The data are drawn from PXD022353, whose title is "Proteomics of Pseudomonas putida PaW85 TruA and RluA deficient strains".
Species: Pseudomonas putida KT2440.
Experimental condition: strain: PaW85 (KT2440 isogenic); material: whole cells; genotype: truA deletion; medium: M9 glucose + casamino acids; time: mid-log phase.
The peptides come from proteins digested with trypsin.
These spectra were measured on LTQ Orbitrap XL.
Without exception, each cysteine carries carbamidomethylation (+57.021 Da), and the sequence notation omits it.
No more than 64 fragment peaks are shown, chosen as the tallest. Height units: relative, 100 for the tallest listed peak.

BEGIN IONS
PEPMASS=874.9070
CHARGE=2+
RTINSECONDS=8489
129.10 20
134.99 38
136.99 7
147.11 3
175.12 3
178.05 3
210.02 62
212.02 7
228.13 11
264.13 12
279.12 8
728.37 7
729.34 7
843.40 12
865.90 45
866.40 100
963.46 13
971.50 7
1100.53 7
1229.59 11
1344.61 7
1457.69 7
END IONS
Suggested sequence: QYLDEEKDFTAFSR
Conf.: very high, 99%
PTMs: none
Molecular formula: C78H113N19O27
Error: -3.4 ppm
Share of listed intensity explained: 57%
Backbone bonds with an ion: 8 of 13
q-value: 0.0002
From protein: Nucleoid-associated protein PP_0973 (PP_0973, Q88P80)
Residues: 72-85
Stretches of unproven order: Q1-Y2, F9-S13
Peaks accounted for:
175.12 → y1
264.13 → a2
728.37 → y6
729.34 → y12++
843.40 → y7
865.90 → precursor-H2O++
866.40 → precursor-NH3++
971.50 → y8
1100.53 → y9
1229.59 → y10
1344.61 → y11
1457.69 → y12